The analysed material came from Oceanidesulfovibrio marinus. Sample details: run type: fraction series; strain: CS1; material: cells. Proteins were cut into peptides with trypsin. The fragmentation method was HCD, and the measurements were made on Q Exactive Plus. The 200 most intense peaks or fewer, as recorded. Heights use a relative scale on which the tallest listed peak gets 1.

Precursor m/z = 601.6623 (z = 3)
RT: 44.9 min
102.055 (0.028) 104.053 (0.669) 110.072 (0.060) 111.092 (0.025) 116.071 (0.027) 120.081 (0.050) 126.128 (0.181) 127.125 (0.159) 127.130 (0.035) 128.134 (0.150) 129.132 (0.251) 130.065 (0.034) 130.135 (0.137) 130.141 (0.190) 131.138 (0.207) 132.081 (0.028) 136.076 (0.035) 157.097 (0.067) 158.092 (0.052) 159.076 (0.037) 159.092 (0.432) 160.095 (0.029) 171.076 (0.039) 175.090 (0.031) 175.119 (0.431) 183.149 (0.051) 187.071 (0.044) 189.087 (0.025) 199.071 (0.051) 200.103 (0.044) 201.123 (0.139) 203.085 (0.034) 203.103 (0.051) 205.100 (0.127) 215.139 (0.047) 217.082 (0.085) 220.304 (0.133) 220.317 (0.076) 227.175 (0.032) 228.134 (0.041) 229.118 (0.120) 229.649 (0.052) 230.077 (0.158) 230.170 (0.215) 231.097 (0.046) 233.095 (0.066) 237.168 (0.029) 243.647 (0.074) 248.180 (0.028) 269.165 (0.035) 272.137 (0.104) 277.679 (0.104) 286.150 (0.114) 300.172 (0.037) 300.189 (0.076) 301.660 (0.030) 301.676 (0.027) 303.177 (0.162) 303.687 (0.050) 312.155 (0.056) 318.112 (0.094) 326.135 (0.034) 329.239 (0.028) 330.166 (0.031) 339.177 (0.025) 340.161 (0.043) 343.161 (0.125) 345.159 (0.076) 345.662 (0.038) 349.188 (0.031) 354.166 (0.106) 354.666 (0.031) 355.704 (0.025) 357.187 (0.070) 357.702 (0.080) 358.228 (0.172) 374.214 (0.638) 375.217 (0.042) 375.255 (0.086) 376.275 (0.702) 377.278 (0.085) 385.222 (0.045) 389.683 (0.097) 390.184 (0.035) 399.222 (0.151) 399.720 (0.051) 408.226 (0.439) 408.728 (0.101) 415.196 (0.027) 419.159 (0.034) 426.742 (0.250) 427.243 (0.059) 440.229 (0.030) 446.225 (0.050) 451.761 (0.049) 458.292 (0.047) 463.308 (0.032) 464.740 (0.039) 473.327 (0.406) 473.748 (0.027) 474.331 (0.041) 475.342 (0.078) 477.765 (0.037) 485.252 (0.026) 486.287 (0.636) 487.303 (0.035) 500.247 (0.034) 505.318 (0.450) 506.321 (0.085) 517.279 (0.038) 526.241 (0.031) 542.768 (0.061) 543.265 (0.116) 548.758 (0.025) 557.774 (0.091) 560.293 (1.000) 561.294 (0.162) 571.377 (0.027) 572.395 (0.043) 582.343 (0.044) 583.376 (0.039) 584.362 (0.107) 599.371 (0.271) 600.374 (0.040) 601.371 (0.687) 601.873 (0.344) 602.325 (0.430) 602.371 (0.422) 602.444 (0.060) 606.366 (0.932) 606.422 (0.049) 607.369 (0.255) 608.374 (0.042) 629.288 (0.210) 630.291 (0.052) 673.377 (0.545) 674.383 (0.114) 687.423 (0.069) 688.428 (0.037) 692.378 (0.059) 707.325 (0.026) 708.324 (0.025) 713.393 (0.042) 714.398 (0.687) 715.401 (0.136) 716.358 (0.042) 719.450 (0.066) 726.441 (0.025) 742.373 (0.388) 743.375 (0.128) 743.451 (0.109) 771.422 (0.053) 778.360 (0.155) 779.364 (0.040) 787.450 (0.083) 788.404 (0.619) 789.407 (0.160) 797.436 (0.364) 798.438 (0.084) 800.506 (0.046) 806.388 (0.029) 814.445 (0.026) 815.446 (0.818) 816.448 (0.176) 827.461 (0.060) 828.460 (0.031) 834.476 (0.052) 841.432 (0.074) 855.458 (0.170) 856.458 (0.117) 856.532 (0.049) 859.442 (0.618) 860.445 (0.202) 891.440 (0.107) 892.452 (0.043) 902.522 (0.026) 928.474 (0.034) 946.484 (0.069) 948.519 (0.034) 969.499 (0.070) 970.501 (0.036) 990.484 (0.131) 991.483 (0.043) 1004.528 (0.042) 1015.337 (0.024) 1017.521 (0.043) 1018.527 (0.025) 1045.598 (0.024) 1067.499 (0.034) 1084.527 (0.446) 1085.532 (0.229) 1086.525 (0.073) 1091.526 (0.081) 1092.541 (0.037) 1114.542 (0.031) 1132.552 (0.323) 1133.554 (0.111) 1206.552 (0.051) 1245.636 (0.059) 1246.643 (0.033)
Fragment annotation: immonium E (102.055) | reporter ion (126.128) | reporter ion (127.125) | reporter ion (127.130) | reporter ion (128.134) | reporter ion (129.132) | reporter ion (130.135) | reporter ion (130.141) | reporter ion (131.138) | intact tag (230.170) | b2 (272.137) | y3^2+ (303.687) | int(DIT-H2O) (312.155) | int(DIT) (330.166) | int(LND) (343.161) | y1 (376.275) | y1 M+1 (377.278) | int(RVE) (385.222) | b8^2+ (485.252) | y2-H2O (487.303) | b4 (500.247) | y2 (505.318) | y2 M+1 (506.321) | b9^2+ (542.768) | y3 (606.366) | y3 M+1 (607.369) | y3 M+2 (608.374) | b5 (629.288) | b5 M+1 (630.291) | y4 (719.450) | b6 (742.373) | b6 M+1 (743.375) | a7 (827.461) | a7 M+1 (828.460) | y5 (834.476) | b7 (855.458) | b7 M+1 (856.458) | y6 (948.519) | b8 (969.499) | b8 M+1 (970.501) | b9-NH3 (1067.499) | b9 (1084.527) | b9 M+1 (1085.532) | b9 M+2 (1086.525)
Peptide candidates: {"DRVEELLNDITEK[TMT6plex]": "99%"}
Elemental formula: C74[13C]4H132N19[15N]O28
Monoisotopic mass: 1801.9624 Da
Share of listed intensity explained: 26%
Bonds covered: 10 of 12
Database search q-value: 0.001
From protein: Polyhydroxyalkanoate synthesis regulator phasin (DQK91_20565, A0A6P1ZA79)
Organism: Oceanidesulfovibrio marinus